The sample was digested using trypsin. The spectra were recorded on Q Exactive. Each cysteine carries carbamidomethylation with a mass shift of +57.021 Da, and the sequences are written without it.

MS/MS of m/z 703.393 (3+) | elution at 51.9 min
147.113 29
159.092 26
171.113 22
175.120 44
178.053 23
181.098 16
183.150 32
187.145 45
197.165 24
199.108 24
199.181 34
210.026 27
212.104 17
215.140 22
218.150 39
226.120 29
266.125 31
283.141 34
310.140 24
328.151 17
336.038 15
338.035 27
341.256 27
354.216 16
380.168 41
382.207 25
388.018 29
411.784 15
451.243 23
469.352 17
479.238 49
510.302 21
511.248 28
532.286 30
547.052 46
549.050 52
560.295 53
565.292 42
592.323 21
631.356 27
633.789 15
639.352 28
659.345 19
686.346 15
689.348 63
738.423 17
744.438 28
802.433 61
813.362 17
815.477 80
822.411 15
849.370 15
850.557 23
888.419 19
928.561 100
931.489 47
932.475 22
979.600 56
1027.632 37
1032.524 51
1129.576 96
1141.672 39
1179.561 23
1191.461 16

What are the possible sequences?
KIVKPQGVEPTEIENEVAK
Confidence: near certain

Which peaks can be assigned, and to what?
1129.576 y_10, 689.348 y_6, 802.433 y_7, 979.600 b_9, 1032.524 y_9, 565.292 y_10^2, 218.150 y_2, 283.141 int. PQG, 147.113 y_1, 341.256 b_3, 382.207 int. PQGV, 310.140 int. EPT-18, 850.557 b_8, 328.151 int. EPT, 469.352 b_4, 354.216 int. KPQ

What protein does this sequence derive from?
40S ribosomal protein S7 (BN1205_092410, B9PNL1), residues 7 to 25.